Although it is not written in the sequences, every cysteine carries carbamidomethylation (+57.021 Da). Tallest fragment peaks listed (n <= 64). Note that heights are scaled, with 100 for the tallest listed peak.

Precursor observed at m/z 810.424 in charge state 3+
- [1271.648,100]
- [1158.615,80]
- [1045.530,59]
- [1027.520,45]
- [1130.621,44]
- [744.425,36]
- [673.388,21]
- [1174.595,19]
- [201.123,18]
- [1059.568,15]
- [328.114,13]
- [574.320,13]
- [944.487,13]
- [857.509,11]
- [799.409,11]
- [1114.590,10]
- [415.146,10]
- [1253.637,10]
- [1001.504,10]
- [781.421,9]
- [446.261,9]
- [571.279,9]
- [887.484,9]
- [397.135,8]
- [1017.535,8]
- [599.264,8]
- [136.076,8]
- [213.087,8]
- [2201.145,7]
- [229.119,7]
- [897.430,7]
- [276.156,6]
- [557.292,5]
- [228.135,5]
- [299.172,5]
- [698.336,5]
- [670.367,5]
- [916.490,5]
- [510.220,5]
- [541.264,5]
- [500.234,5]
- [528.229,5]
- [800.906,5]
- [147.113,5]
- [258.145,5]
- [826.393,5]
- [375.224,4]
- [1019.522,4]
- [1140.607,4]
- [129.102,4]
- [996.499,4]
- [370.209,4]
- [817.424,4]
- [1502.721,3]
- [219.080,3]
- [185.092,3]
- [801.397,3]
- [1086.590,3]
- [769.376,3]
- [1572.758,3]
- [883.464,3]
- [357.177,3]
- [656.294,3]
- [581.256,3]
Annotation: 1271.648 y(12), 1158.615 b(10), 1045.530 b(9), 1027.520 b(9)-H2O, 1130.621 a(10), 744.425 y(7), 673.388 y(6), 1174.595 y(11), 201.123 a(2), 1059.568 y(10), 328.114 int. PDD, 574.320 y(5), 944.487 b(8), 857.509 y(8), 415.146 int. PDDS, 1253.637 y(12)-H2O, 781.421 b(7), 446.261 y(4), 571.279 b(5), 1017.535 a(9), 599.264 int. PDDSLA, 136.076 immonium Y, 213.087 int. PD, 2201.145 y(20), 229.119 b(2), 276.156 y(2), 557.292 y(5)-NH3, 228.135 int. VQ, 299.172 int. AVQ, 916.490 a(8), 528.229 int. PDDSL, 147.113 y(1), 258.145 y(2)-H2O, 375.224 y(3), 1140.607 b(10)-H2O, 129.102 y(1)-H2O, 370.209 int. AVQA, 185.092 int. PD-CO, 1572.758 b(14)
Plausible peptides:
1. DLEGRPLYTLPDDSLAVQAVEK - firm, 99%
Mods: none; Molecular formula: C107H173N27O37; Intensity explained: 83%; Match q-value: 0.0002; Measured neutral mass: 2428.250 Da; Specificity: one end was not made by the enzyme; Residues whose order the peaks leave open: D1-L2, E3-R5, P6-L7, D13-S14

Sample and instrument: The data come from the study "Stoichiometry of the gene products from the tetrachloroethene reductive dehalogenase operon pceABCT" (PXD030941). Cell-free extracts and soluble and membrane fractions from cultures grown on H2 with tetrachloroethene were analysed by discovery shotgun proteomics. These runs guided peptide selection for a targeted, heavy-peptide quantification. Digested with trypsin. Which instrument? Orbitrap Exploris 480.